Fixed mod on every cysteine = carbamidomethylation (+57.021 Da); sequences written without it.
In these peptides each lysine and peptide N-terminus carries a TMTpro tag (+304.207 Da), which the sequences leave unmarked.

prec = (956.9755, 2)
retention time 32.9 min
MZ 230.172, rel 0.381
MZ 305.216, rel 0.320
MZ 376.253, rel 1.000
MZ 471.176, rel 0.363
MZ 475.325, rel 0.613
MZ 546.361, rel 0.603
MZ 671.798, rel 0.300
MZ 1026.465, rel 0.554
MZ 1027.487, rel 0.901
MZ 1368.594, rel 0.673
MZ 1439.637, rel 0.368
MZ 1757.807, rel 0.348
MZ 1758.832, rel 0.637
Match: AVAPEDESCAYALGR
Certainty: 0.90
Molecular formula: C75[13C]7H130N20[15N]2O28S; Monoisotopic mass: 1911.9321 Da; Explained intensity: 49%; Backbone bonds with an ion: 4 of 14; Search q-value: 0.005; From protein: Voltage-dependent L-type calcium channel subunit alpha-1C (Cacna1c, Q01815); Taxon: Mus musculus; Measured neutral mass: 1911.936 Da
Peaks accounted for:
- whole tag, 305.216
- b1, 376.253
- int(PEDE), 471.176
- b2, 475.325
- b3, 546.361
- y9, 1026.465

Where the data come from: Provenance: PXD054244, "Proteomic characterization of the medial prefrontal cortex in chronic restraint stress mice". The biological source of the sample is Mus musculus. The sample: material: medial prefrontal cortex. The sample was digested using trypsin. Spectrometer: Orbitrap Fusion Lumos.